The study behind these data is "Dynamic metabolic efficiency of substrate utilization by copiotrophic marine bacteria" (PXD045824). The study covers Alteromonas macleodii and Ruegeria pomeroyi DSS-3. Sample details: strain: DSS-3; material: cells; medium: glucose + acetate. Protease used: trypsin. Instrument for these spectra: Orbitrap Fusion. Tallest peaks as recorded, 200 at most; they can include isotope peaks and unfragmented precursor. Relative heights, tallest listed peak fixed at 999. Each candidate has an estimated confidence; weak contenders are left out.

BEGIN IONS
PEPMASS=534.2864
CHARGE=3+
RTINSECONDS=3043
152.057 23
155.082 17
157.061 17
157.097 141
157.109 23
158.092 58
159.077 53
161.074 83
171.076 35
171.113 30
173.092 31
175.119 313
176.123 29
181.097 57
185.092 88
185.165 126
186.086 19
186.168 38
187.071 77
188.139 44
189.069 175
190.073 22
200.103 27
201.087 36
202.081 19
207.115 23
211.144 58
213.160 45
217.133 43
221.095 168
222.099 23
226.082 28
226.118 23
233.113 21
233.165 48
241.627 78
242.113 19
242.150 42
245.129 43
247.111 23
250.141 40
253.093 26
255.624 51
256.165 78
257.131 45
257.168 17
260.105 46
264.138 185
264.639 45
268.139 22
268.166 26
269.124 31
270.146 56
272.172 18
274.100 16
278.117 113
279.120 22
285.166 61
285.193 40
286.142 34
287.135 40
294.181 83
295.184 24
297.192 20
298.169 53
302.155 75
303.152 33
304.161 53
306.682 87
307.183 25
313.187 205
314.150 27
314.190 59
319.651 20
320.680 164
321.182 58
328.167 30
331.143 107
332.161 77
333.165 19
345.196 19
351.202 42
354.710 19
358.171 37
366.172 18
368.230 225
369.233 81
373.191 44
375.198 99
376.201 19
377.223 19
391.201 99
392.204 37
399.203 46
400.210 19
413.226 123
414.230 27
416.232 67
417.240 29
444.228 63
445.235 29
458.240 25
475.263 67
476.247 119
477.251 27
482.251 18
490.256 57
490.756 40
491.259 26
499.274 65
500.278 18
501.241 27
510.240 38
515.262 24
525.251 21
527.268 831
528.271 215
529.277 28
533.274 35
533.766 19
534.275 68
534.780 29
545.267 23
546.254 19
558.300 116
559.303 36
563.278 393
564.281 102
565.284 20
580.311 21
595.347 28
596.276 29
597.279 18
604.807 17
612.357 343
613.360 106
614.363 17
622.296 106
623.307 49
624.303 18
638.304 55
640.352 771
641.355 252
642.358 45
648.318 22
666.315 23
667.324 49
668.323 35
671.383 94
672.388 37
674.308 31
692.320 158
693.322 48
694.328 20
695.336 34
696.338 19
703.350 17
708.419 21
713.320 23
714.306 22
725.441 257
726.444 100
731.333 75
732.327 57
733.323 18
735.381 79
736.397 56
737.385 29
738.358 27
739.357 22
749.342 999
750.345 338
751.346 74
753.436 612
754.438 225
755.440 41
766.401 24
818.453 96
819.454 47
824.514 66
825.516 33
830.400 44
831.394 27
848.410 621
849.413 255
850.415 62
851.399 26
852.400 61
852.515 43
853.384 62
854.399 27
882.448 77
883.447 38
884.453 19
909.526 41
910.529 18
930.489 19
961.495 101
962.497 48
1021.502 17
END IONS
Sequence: RQQNLLVGESTAER
Confidence: secure
Elemental formula: C65H113N23O24
Precursor error: +2.8 ppm
Protein's organism: Ruegeria pomeroyi
Order taken from the database: none
Fragment matches: 155.08 [internal TA-18] | 157.10 [internal VG] | 157.11 [y1-18] | 158.09 [y1-17] | 159.08 [internal GE-28] | 173.09 [internal TA] | 175.12 [y1] | 176.12 [y1 M+1] | 185.17 [internal LV-28] | 186.17 [internal LV-28 M+1] | 187.07 [internal GE] | 201.09 [internal AE] | 207.12 [b3(2+)] | 213.16 [internal LV] | 255.62 [b4-17(2+)] | 264.14 [b4(2+)] | 264.64 [b4(2+) M+1] | 268.14 [b2-17] | 285.17 [b2] | 286.14 [internal VGE] | 287.14 [y2-17] | 304.16 [y2] | 320.68 [b5(2+)] | 321.18 [b5(2+) M+1] | 358.17 [y3-17] | 366.17 [y7-18(2+)] | 375.20 [y3] | 376.20 [y3 M+1] | 377.22 [b6(2+)] | 413.23 [b3] | 414.23 [b3 M+1] | 458.24 [y4-18] | 476.25 [y4] | 477.25 [y4 M+1] | 482.25 [y13(3+)] | 499.27 [a4] | 500.28 [a4 M+1] | 510.24 [b4-17] | 527.27 [b4] | 528.27 [b4 M+1] | 529.28 [b4 M+2] | 545.27 [y5-18] | 546.25 [y5-17] | 563.28 [y5] | 564.28 [y5 M+1] | 565.28 [y5 M+2] | 612.36 [a5] | 613.36 [a5 M+1] | 614.36 [a5 M+2] | 640.35 [b5] | 641.36 [b5 M+1] | 642.36 [b5 M+2] | 674.31 [y6-18] | 692.32 [y6] | 693.32 [y6 M+1] | 694.33 [y6 M+2] | 725.44 [a6] | 726.44 [a6 M+1] | 731.33 [y7-18] | 749.34 [y7] | 750.35 [y7 M+1] | 751.35 [y7 M+2] | 753.44 [b6] | 754.44 [b6 M+1] | 755.44 [b6 M+2] | 830.40 [y8-18] | 848.41 [y8] | 849.41 [y8 M+1] | 850.42 [y8 M+2] | 909.53 [b8] | 910.53 [b8 M+1] | 961.50 [y9] | 962.50 [y9 M+1]